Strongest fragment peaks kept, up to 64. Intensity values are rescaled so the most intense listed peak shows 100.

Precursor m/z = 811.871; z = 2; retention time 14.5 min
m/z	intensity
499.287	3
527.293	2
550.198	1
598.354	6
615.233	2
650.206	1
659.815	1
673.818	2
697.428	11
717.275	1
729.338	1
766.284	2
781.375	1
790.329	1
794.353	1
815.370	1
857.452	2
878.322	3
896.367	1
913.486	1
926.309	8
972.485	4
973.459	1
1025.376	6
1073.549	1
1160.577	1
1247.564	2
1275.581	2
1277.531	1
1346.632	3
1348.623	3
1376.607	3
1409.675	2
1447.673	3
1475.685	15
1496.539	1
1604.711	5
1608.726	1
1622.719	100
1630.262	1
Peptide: VKDGVVVC(cam)DTSDAEE
Certainty: secure, 99%
Modified residues: carbamidomethylation on C8 | Elemental formula: C65H107N17O29S | Intensity explained: 82% | Bonds covered: 10 of 14 | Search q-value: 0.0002 | Precursor neutral mass: 1621.727 Da | Cleavage: one end was not made by the enzyme | Order not shown by the fragments: V1-V5
Peaks accounted for: b5 499.287 | y5 550.198 | b6 598.354 | b13^2 673.818 | b7 697.428 | b14-H2O^2 729.338 | y7 766.284 | b8 857.452 | y8 926.309 | b9 972.485 | y9 1025.376 | b10 1073.549 | b11 1160.577 | b12 1275.581 | b13 1346.632 | a14 1447.673 | b14 1475.685 | prec 1622.719

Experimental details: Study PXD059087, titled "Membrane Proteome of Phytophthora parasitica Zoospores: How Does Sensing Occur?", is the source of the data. Sample origin: Phytophthora nicotianae. The sample: material: zoospore flagella membrane fraction; time: zoospore stage; medium: V8 liquid medium, then 2% water agar for 7 days, zoospores released in water; extract: membrane-enriched (Mem-PER), SDS-PAGE gel band in-gel tryptic digest. Digestion enzyme: trypsin. The experiment used timsTOF Pro as its mass spectrometer.